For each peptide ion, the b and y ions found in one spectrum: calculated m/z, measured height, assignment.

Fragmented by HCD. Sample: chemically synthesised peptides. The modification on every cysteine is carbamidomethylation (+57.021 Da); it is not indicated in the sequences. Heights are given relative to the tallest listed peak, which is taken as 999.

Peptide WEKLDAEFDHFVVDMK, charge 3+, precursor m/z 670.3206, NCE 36
	1134.510; 54 "b9"
	875.444; 175 "y7"
	847.416; 41 "y14^2+"
	783.369; 37 "y13^2+"
	738.385; 145 "y6"
	709.822; 34 "b11^2+"
	636.288; 111 "b10^2+"
	591.317; 120 "y5"
	569.273; 44 "y9^2+"
	557.308; 104 "b4"
	492.249; 128 "y4"
	438.226; 31 "y7^2+"
	393.180; 192 "y3"
	316.129; 149 "b2"
	279.158; 111 "b4^2+"
	278.153; 999 "y2"
	147.113; 513 "y1"

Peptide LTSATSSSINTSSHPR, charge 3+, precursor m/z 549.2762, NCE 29
	998.501; 116 "y9"
	798.385; 293 "y7"
	766.869; 377 "y15^2+"
	716.345; 999 "y14^2+"
	687.828; 92 "b14^2+"
	684.342; 175 "y6"
	672.829; 208 "y13^2+"
	648.320; 92 "b7"
	637.310; 647 "y12^2+"
	586.786; 241 "y11^2+"
	583.295; 158 "y5"
	543.270; 908 "y10^2+"
	499.754; 99 "y9^2+"
	456.238; 74 "y8^2+"
	409.231; 75 "y3"
	373.208; 57 "b4"
	272.172; 236 "y2"
	215.139; 310 "b2"
	175.119; 213 "y1"

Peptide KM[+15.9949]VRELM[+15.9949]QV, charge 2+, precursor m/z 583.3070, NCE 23
	1037.512; 468 "y8"
	920.469; 397 "b7"
	890.476; 172 "y7"
	773.434; 176 "b6"
	524.768; 999 "b8^2+"
	506.264; 65 "y4"
	460.738; 155 "b7^2+"
	393.180; 143 "y3"
	276.138; 67 "b2"
	246.145; 247 "y2"

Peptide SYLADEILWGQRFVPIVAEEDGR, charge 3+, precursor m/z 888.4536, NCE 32
	1678.859; 72 "b14"
	1231.632; 56 "y11"
	1216.610; 63 "b21^2+"
	1207.129; 336 "y21^2+"
	1150.587; 724 "y20^2+"
	1115.069; 389 "y19^2+"
	1091.541; 37 "b9"
	1084.563; 46 "y10"
	1057.555; 288 "y18^2+"
	993.034; 272 "y17^2+"
	985.495; 999 "y9"
	936.492; 402 "y16^2+"
	888.459; 401 "b15^2+"
	879.950; 483 "y15^2+"
	792.377; 48 "b7"
	786.910; 397 "y14^2+"
	775.358; 240 "y7"
	758.399; 62 "y13^2+"
	716.865; 41 "b12^2+"
	694.370; 48 "y12^2+"
	679.293; 74 "b6"
	676.290; 157 "y6"
	605.253; 59 "y5"
	550.251; 50 "b5"
	493.251; 143 "y9^2+"
	476.210; 72 "y4"
	435.224; 71 "b4"
	364.187; 332 "b3"
	347.167; 57 "y3"
	251.103; 741 "b2"
	232.140; 496 "y2"
	175.119; 64 "y1"